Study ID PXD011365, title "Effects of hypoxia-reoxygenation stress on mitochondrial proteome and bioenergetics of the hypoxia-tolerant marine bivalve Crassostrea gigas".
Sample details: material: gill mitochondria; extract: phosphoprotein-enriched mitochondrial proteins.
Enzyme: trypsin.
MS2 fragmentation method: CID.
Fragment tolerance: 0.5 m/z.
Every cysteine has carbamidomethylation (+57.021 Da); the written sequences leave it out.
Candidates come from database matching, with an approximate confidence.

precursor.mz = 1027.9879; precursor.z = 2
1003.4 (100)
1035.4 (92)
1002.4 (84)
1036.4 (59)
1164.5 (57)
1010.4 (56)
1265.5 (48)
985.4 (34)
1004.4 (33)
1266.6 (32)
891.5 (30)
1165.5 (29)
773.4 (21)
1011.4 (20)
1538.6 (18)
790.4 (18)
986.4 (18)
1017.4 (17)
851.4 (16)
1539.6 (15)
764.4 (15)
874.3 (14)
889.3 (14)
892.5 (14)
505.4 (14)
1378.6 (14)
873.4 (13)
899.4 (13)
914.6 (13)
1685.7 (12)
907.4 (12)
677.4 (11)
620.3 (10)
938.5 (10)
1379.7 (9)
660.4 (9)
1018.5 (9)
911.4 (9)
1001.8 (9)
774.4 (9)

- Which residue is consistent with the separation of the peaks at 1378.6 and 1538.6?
  Gap 160.0: cysteine (C) with carbamidomethylation, residue mass 160.0.

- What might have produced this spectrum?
  NIAAFCLTEPSSGSDASSIK
How sure: 99%

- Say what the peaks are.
  505.4: y5+, 620.3: y6+, 660.4: b6-NH3+, 677.4: b6+, 764.4: y8+, 773.4: b7-NH3+, 774.4: b7-NH3+ isotope, 790.4: b7+, 851.4: y9+, 873.4: b8-H2O+, 874.3: b8-NH3+, 891.5: b8+, 892.5: b8+ isotope, 914.6: y18++, 938.5: y10+, 1002.4: b9-H2O+, 1003.4: b9-NH3+, 1004.4: b9-NH3+ isotope, 1035.4: y11+, 1036.4: y11+ isotope, 1164.5: y12+, 1165.5: y12+ isotope, 1265.5: y13+, 1266.6: y13+ isotope, 1378.6: y14+, 1379.7: y14+ isotope, 1538.6: y15+, 1539.6: y15+ isotope, 1685.7: y16+

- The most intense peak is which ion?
  The peak at m/z 1003.4 comes from b9-NH3+, that is, the first 9 residues (NIAAFCLTE), charge 1+ after loss of ammonia.

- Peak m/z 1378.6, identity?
  That peak, m/z 1378.6, is y14+: the last 14 residues (LTEPSSGSDASSIK), charge 1+.